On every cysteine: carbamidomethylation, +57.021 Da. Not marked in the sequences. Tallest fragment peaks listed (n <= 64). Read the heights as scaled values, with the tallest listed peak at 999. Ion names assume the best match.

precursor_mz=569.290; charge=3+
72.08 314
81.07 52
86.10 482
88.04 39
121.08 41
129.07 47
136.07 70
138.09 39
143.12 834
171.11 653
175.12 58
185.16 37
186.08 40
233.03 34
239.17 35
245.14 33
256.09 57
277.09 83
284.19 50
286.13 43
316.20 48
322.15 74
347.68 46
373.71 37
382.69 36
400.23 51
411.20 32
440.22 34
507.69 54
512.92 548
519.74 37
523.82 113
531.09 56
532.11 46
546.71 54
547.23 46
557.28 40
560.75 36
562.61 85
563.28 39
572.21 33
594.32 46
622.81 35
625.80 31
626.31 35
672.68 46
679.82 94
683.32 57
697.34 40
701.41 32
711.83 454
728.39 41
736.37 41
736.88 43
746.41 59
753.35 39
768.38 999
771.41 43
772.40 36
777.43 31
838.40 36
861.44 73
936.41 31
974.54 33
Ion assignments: 175.12 is y1 +R, 316.20 is y5^2+, 746.41 is y6 +D, 373.71 is y6^2+, 861.44 is y7 +D, 974.54 is y8 +L, 625.80 is y10^2+ +M(ox)E, 683.32 is y11^2+ +D, 711.83 is y12^2+ +G, 768.38 is y13^2+ +L, 171.11 is b2 +AV, 400.23 is y3-NH3, 728.39 is y6-H2O, 679.82 is y12-CH4SO^2+, 736.37 is y13-CH4SO^2+, 143.12 is a2, 563.28 is parent-H2O^3+, 72.08 is Imm-V, 86.10 is Imm-L/I, 88.04 is Imm-D
Suggested sequence: AVLGDM(ox)ELDDTLNKR
How sure: 0.99
Molecular formula: C70H120N20O27S
Calculated mass: 1704.8353 Da
Explained intensity: 64%
Backbone bonds with an ion: 9 of 14
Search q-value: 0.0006
Source protein: Phosphoesterase (hflC, I3R2N0)
Residues: 130-144
Protein's organism: Haloferax mediterranei
Neutral mass: 1704.848 Da

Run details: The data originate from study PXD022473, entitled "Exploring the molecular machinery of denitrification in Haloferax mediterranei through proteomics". Biological source: Haloferax mediterranei ATCC 33500. The enzyme used for digestion was trypsin. Fragmentation by CID.